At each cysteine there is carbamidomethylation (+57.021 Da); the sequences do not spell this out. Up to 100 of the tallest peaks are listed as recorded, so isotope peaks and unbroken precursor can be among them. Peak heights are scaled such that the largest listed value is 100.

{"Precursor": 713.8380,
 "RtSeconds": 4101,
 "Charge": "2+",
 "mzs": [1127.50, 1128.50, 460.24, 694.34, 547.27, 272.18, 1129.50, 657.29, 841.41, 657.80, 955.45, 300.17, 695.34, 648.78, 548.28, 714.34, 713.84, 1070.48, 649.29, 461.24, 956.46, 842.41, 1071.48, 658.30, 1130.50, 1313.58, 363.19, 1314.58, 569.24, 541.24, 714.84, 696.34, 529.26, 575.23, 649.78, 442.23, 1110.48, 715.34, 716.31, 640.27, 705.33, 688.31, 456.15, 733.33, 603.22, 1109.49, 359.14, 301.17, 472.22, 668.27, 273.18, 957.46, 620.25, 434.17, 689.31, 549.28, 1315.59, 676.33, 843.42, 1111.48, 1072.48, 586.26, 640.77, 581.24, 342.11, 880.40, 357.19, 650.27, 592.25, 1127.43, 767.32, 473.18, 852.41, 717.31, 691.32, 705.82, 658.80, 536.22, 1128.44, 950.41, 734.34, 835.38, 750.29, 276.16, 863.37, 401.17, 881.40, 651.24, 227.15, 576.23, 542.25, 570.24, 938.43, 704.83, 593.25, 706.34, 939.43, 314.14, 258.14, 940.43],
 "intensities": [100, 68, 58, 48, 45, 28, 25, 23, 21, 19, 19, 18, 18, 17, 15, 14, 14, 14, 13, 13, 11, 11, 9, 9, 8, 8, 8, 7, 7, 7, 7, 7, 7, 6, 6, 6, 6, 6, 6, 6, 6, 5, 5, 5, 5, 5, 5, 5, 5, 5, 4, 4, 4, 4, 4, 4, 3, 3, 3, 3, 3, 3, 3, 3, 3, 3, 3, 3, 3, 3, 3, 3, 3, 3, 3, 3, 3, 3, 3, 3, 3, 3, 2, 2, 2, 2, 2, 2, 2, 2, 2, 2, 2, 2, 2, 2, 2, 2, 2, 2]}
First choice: LWGDNFFSPSEK (near certain, 99%)
Intensity explained: 89%
Cleavages seen: 10 of 11
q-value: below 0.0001
Neutral mass: 1425.661 Da
Order taken from the database: E11-K12
Assigned peaks:
  1127.50 y10
  1128.50 y10 isotope
  460.24 y4
  694.34 y6
  547.27 y5
  272.18 a2
  1129.50 y10 2nd isotope
  657.29 y11 2+
  841.41 y7
  657.80 y11 2+ isotope
  955.45 y8
  300.17 b2
  695.34 y6 isotope
  648.78 y11-NH3 2+
  548.28 y5 isotope
  714.34 p 2+ isotope
  713.84 p 2+
  1070.48 y9
  649.29 y11-NH3 2+ isotope
  461.24 y4 isotope
  956.46 y8 isotope
  842.41 y7 isotope
  1071.48 y9 isotope
  658.30 y11 2+ 2nd isotope
  1130.50 y10 3rd isotope
  1313.58 y11
  363.19 y3
  1314.58 y11 isotope
  569.24 b5-NH3
  714.84 p 2+ 2nd isotope
  529.26 y5-H2O
  649.78 y11-NH3 2+ 2nd isotope
  442.23 y4-H2O
  1110.48 y10-NH3
  715.34 p 2+ 3rd isotope
  716.31 b6-NH3
  705.33 a6
  733.33 b6
  1109.49 y10-H2O
  359.14 internal WGD
  301.17 b2 isotope
  472.22 b4
  273.18 a2 isotope
  957.46 y8 2nd isotope
  434.17 internal GDNF
  549.28 y5 2nd isotope
  1315.59 y11 2nd isotope
  676.33 y6-H2O
  843.42 y7 2nd isotope
  1111.48 y10-NH3 isotope
  1072.48 y9 2nd isotope
  586.26 b5
  880.40 b7
  357.19 b3
  473.18 internal WGDN
  852.41 a7
  717.31 b6-NH3 isotope
  658.80 y11 2+ 3rd isotope
  950.41 b8-NH3
  734.34 b6 isotope
  276.16 y2
  863.37 b7-NH3
  401.17 internal SPSE
  881.40 b7 isotope
  570.24 b5-NH3 isotope
  938.43 y8-NH3
  704.83 p-H2O 2+
  706.34 a6 isotope
  939.43 y8-NH3 isotope
  314.14 internal PSE
  258.14 y2-H2O
  940.43 y8-NH3 2nd isotope

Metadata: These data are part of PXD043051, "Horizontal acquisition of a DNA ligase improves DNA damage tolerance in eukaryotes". Sampled organism(s): Adineta vaga. Experimental condition: material: whole animal soluble protein extract. Digestion was done with trypsin. Tandem mass spectra were obtained on timsTOF Pro.